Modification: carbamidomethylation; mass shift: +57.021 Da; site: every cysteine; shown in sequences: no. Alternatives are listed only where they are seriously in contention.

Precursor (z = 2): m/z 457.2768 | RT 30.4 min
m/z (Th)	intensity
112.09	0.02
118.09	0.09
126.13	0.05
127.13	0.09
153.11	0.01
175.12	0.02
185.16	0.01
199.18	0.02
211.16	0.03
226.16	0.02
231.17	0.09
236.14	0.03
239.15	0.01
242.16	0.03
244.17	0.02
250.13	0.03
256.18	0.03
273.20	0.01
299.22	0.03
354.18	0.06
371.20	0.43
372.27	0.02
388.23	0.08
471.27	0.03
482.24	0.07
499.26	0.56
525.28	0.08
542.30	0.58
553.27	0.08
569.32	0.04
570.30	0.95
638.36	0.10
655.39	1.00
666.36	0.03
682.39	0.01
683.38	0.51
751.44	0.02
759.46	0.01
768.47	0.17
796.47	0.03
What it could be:
1. RVDQALIV (99%)
PTMs: none | Formula: C40H72N12O12 | Monoisotopic mass: 912.5393 Da | Error: -0.2 ppm | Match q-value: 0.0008 | Observed mass: 912.539 Da
Fragment matches: 112.09 = immonium R-NH3; 118.09 = y1; 231.17 = y2; 239.15 = b2-NH3; 250.13 = b4 2+; 256.18 = b2; 354.18 = b3-NH3; 371.20 = b3; 471.27 = a4; 482.24 = b4-NH3; 499.26 = b4; 542.30 = a5; 553.27 = b5-NH3; 570.30 = b5; 655.39 = a6; 666.36 = b6-NH3; 683.38 = b6; 768.47 = a7; 796.47 = b7

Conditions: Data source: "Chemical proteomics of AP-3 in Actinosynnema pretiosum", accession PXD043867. Derived from Actinosynnema pretiosum. The study asks which proteins of the ansamitocin P-3 (AP-3) producer Actinosynnema pretiosum bind its own product. Cell lysates were photo-crosslinked with an AP-3-derived diazirine-alkyne probe (QG-YNE) or a control probe lacking AP-3 (dead-YNE), enriched on streptavidin, and compared by TMT 2-plex in three assays with different UV exposure times. Recorded for this sample: strain: ATCC 31280; material: mycelium cell lysate; genotype: wild type; extract: photoaffinity probe pull-down, streptavidin enrichment; tmt mix: dead-YNE control probe (126) and QG-YNE AP-3 probe (127). Digestion was done with trypsin. Fragmentation: HCD; instrument: Orbitrap Fusion Lumos.